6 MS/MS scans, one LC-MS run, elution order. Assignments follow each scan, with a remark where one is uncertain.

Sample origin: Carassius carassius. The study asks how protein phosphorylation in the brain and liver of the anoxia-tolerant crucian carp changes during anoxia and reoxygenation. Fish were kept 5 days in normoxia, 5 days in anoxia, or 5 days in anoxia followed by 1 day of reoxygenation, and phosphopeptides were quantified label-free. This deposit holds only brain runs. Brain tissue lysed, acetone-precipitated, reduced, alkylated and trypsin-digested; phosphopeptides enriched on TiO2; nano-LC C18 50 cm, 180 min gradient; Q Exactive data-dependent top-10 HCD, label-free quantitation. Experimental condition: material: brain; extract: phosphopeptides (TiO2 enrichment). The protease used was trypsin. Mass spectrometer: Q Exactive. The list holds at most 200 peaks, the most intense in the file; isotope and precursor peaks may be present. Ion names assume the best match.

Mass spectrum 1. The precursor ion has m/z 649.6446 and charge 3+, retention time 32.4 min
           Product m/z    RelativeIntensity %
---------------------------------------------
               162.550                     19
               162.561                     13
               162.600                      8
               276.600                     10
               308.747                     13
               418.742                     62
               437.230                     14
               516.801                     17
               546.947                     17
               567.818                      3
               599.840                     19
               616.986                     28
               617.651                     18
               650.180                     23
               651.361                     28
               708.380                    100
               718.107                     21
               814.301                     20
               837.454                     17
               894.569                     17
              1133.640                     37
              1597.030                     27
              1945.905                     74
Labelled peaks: y6 at 651.36; y7 at 708.38; y8(2+) at 418.74; y10(2+) at 516.80; y11 at 1133.64; b4(2+) at 276.60; b6 at 814.30; parent-H3PO4(3+) at 616.99
Proposed peptide: NNRS(ph)FDTPVKGPPQGPR [favoured] or NNRSFDT(ph)PVKGPPQGPR [outside chance]
Localization is not certain.

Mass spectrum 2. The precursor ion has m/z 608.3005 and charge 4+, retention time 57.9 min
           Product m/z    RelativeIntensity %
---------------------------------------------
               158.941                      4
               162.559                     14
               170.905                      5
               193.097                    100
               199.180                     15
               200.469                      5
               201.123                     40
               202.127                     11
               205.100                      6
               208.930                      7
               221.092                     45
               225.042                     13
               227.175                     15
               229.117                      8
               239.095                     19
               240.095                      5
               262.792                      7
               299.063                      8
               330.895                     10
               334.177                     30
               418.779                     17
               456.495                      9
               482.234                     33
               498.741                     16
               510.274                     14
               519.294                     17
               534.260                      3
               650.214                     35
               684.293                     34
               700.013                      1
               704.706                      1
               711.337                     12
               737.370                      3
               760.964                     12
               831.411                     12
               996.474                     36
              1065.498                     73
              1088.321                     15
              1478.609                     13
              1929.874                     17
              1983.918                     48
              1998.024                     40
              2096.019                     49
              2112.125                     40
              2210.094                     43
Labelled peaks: y4 at 482.23; y6 at 684.29; y9 at 996.47; y9(2+) at 498.74; y17 at 1983.92; y19 at 2210.09; y19(3+) at 737.37; b2 at 221.09; b3 at 334.18; y10-H3PO4 at 1065.50; y13-H3PO4(2+) at 711.34; y19-H3PO4 at 2112.13; a2 at 193.10; internal LL-CO at 199.18; internal LL at 227.18
Proposed peptide: GYLLLLTHNNKS(ph)PSKSDYGSR [probable]

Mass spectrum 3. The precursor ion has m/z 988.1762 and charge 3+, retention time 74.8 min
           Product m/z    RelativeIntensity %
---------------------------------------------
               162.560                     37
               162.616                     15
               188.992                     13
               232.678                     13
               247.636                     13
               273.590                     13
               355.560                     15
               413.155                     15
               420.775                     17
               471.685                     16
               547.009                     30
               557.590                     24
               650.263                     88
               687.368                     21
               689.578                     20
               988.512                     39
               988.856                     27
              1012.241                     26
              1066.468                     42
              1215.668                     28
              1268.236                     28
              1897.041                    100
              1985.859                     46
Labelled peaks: y6 at 687.37; y9 at 1066.47; b11 at 1215.67; b17 at 1897.04
Proposed peptide: KPLPDHVSIVEPKDEVLPTT(ph)PVSEQK [uncertain] or KPLPDHVSIVEPKDEVLPT(ph)TPVSEQK [outside chance]
Localization is not certain.

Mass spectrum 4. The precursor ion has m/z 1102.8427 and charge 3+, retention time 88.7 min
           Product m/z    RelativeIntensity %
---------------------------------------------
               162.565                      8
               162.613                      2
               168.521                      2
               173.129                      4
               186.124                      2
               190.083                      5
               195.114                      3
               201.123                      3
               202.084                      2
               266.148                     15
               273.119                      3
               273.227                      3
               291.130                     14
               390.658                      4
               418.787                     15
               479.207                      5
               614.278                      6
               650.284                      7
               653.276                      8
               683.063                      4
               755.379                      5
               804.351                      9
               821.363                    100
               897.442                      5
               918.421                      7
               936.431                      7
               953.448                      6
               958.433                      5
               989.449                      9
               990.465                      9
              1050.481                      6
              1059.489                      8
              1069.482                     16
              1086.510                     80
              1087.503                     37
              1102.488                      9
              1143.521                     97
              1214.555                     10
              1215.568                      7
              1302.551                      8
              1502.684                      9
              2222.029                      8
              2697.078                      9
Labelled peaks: y2 at 190.08; y3 at 291.13; y5 at 479.21; y7 at 653.28; y9 at 821.36; y11 at 989.45; y12 at 1086.51; y13 at 1143.52; y14 at 1214.56; b2 at 201.12; b10 at 1059.49; y3-H2O at 273.12; y9-NH3 at 804.35; y12-NH3 at 1069.48; b13-H2O at 1302.55; b15-H2O at 1502.68; b16-H3PO4(2+) at 755.38; a2 at 173.13; internal PP at 195.11; internal NS at 202.08; internal PPA at 266.15; y14 13C at 1215.57
Proposed peptide: TVSS(ph)PTHVGISSSSLSANSAAAAGPPAPASSSTTGN [uncertain] or TVS(ph)SPTHVGISSSSLSANSAAAAGPPAPASSSTTGN [outside chance] or TVSSPT(ph)HVGISSSSLSANSAAAAGPPAPASSSTTGN [outside chance]
Localization is not certain.

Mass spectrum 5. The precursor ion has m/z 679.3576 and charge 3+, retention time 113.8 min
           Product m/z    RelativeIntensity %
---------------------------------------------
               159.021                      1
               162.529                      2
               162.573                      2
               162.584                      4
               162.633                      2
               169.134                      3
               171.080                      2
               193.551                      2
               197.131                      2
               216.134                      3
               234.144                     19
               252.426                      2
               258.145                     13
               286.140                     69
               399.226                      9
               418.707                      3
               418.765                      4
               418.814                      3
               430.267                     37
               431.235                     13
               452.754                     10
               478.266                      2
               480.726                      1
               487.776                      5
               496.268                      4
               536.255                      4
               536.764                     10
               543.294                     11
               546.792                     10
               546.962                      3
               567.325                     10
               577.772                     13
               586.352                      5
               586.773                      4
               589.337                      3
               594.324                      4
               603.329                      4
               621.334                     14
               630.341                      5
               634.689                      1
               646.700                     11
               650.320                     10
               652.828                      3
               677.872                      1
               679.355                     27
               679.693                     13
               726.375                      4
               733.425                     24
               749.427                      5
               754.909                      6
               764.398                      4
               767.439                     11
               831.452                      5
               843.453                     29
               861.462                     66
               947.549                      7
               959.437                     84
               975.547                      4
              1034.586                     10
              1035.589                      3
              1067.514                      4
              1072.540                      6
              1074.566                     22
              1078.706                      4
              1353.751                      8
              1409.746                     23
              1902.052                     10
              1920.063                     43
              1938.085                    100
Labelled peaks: y2 at 234.14; y4 at 430.27; y6 at 586.35; y7 at 733.43; y9 at 947.55; y10 at 1034.59; y13(2+) at 726.38; y2-H2O at 216.13; y13-H3PO4 at 1353.75; b5-H2O at 567.33; b7-H3PO4 at 767.44; b8-H3PO4(2+) at 452.75; b9-H3PO4(2+) at 496.27; b9-H2O(2+) at 536.26; b10-H3PO4(2+) at 546.79; b10-H2O(2+) at 586.77; b11-H3PO4(2+) at 603.33; b13-H3PO4 at 1409.75; b14-H3PO4(2+) at 754.91; parent-H3PO4(3+) at 646.70; parent(3+) at 679.36; parent(3+) 13C at 679.69; y10 13C at 1035.59
Proposed peptide: RILSDVT(ph)HSTIFGVPVSK [uncertain] or RILS(ph)DVTHSTIFGVPVSK [outside chance]
Localization is not certain.

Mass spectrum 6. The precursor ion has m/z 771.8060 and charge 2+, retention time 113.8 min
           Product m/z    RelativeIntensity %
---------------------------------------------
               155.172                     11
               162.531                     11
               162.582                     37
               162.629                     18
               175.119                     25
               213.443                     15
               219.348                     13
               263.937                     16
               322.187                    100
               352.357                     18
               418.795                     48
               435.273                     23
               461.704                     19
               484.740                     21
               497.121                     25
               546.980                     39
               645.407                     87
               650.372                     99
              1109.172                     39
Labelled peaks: y1 at 175.12; y2 at 322.19; y3 at 435.27; y5 at 645.41
Proposed peptide: S(ph)TSC(cam)QSS(ph)PLIFR [outside chance] or STS(ph)C(cam)QSS(ph)PLIFR [outside chance] or STSC(cam)QS(ph)S(ph)PLIFR [outside chance] or ST(ph)SC(cam)QSS(ph)PLIFR [outside chance]
Localization is not certain.